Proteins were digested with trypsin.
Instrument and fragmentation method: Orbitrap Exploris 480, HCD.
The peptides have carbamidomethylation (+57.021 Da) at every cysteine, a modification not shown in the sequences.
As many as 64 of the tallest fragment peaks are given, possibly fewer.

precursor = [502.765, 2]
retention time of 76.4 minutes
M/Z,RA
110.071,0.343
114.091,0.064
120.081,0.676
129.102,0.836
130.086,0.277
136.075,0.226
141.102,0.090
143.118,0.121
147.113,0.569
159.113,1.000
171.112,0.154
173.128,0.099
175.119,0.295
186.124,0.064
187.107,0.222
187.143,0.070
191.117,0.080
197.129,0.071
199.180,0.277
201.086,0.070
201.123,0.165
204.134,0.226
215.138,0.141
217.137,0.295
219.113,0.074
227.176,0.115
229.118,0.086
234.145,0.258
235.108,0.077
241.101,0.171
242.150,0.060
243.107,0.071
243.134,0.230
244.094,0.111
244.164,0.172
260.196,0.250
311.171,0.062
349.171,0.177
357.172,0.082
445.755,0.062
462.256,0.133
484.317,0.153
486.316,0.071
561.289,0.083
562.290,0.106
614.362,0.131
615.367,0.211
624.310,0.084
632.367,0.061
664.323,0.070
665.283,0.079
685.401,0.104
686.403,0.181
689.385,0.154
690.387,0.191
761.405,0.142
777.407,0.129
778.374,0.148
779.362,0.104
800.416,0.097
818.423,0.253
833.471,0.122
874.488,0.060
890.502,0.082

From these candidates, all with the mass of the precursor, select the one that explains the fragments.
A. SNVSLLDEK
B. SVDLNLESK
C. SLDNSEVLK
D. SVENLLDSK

D fits best.

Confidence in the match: high, 99%
What each peak is: 147.113 [y1]; 234.145 [y2]; 349.171 [y3]; 462.256 [y4]; 689.385 [y6]; 818.423 [y7]; 187.107 [b2]; 129.102 [y1-H2O]; 130.086 [y1-NH3]; 800.416 [y7-H2O]; 159.113 [a2]